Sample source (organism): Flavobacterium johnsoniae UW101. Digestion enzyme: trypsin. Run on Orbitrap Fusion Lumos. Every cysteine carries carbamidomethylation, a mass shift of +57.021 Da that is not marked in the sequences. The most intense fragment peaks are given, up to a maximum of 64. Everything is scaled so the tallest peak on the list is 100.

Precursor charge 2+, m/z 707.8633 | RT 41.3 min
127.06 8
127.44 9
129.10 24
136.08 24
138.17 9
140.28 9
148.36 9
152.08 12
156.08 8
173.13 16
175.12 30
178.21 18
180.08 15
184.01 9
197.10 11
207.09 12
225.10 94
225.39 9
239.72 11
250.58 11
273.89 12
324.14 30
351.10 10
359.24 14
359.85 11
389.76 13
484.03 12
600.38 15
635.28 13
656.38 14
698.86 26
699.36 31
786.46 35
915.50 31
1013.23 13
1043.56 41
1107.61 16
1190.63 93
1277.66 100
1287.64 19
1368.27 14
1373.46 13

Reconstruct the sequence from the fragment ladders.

The precursor at m/z 707.8633 with charge 2+ has a neutral mass of 1413.712 Da.

y ions: C-terminus first, starting mass water plus a proton (19.018):
y1 175.12: +156.10 = R
y3 359.24: +184.12 = a mass that would fit A + L/I
y5 600.38: +241.14 = a mass that would fit L/I + Q
y6 786.46: +186.08 = W
y7 915.50: +129.04 = E
y8 1043.56: +128.06 = Q
y9 1190.63: +147.07 = F
y10 1277.66: +87.03 = S
Going from the last y ion to the whole peptide (MH+): 137.06 = H

The steps fix HSFQEW<gap 241.14><gap 184.12>R, where a mass stands for residues that they leave open.

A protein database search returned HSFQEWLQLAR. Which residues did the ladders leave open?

LQ accounts for the 241.14 gap (calc. 241.143).
LA accounts for the 184.12 gap (calc. 184.121).
Whole peptide: calculated 1413.715 Da, measured 1413.712.

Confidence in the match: 0.99
Peak labels:
  175.12 y1
  197.10 a2
  207.09 b2-H2O
  225.10 b2
  359.24 y3
  600.38 y5
  698.86 p-H2O²⁺
  699.36 p-H2O²⁺ isotope
  786.46 y6
  915.50 y7
  1043.56 y8
  1190.63 y9
  1277.66 y10